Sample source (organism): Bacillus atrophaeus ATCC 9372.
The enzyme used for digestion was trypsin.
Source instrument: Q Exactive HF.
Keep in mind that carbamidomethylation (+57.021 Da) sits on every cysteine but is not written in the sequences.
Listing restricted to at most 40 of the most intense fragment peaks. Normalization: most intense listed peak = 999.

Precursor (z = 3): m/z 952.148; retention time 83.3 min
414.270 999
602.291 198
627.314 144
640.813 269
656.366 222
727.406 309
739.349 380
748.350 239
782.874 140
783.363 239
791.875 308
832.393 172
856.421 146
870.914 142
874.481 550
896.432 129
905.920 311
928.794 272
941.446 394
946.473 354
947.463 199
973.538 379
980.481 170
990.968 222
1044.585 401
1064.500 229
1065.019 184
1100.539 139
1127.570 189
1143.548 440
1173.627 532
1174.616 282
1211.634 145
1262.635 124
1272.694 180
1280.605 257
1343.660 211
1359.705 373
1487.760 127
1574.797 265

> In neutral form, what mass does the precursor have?
From (m/z − 1.00728) × 3 we get 2853.422 Da.

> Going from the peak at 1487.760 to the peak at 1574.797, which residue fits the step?
They sit 87.037 apart, and that matches serine (S) (residue mass 87.032).

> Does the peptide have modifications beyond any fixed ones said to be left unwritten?
None.

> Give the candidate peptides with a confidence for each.
APYGGGVHGALYHSQSVEAVFANQPGLK [very strong]

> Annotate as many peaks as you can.
y(4) (414.270); y(6) (656.366); y(7) (727.406); y(8) (874.481); y(9) (973.538); y(10) (1044.585); y(11) (1173.627); y(12) (1272.694); y(13) (1359.705); y(14) (1487.760); y(15) (1574.797); y(16)++ (856.421); y(26)++ (1343.660); b(7) (602.291); b(8) (739.349); b(11) (980.481); b(12) (1143.548); b(13) (1280.605); b(13)++ (640.813); b(15)++ (748.350); b(16)++ (791.875); b(18)++ (905.920); b(19)++ (941.446); b(20)++ (990.968); b(21)++ (1064.500); b(16)-H2O++ (782.874); b(16)-NH3++ (783.363); b(17)-H2O++ (832.393); p-NH3+++ (946.473)

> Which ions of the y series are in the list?
y4, y6, y7, y8, y9, y10, y11, y12, y13, y14, y15, y16 and y26.